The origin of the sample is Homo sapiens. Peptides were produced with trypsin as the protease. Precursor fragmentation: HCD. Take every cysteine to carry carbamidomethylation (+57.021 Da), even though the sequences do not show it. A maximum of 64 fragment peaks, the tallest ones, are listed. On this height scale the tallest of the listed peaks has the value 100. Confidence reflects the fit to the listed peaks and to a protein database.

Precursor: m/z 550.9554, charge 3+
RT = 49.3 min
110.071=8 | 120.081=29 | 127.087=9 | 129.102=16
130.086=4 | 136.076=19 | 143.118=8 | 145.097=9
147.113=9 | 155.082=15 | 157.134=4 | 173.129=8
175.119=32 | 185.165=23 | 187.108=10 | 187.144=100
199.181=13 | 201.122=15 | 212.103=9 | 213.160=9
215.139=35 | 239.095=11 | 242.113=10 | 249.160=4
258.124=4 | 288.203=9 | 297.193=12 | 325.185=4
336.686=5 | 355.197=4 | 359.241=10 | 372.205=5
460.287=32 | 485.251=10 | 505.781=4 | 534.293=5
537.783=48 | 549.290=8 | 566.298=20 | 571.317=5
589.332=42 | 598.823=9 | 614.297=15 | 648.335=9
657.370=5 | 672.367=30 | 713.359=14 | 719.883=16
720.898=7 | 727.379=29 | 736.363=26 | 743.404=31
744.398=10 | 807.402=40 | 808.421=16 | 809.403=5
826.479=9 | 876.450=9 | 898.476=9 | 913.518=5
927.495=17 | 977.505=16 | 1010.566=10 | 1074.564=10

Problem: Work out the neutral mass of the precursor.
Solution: Taking the proton mass 1.00728 off the m/z and then multiplying by 3 gives 1649.844 Da.

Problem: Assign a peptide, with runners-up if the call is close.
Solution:
- TLTGFGPGLAM[Oxidation]ETALR (99%)

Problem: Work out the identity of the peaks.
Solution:
- y1, 175.119
- y2, 288.203
- y3, 359.241
- y4, 460.287
- y5, 589.332
- y6, 736.363
- y7, 807.402
- y9, 977.505
- y10, 1074.564
- y10++, 537.783
- y11++, 566.298
- b2, 215.139
- y5-H2O, 571.317
- y6-CH4SO, 672.367
- y7-CH4SO, 743.404
- y10-CH4SO, 1010.566
- y11-CH4SO++, 534.293
- b4-H2O, 355.197
- b8-H2O, 713.359
- a2, 187.144
- int. GP-CO, 127.087
- int. GP, 155.082
- int. GPG, 212.103
- int. GPGL, 325.185
- imm(F), 120.081

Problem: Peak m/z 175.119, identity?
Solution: m/z 175.119 represents y1, namely the last residue (R), charge 1+.

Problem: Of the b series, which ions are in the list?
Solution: b2.

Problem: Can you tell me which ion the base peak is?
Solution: The peak at m/z 187.144 is assigned to a2, which represents the first 2 residues (TL), charge 1+, minus CO.

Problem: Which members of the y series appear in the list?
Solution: y1, y2, y3, y4, y5, y6, y7, y9, y10 and y11.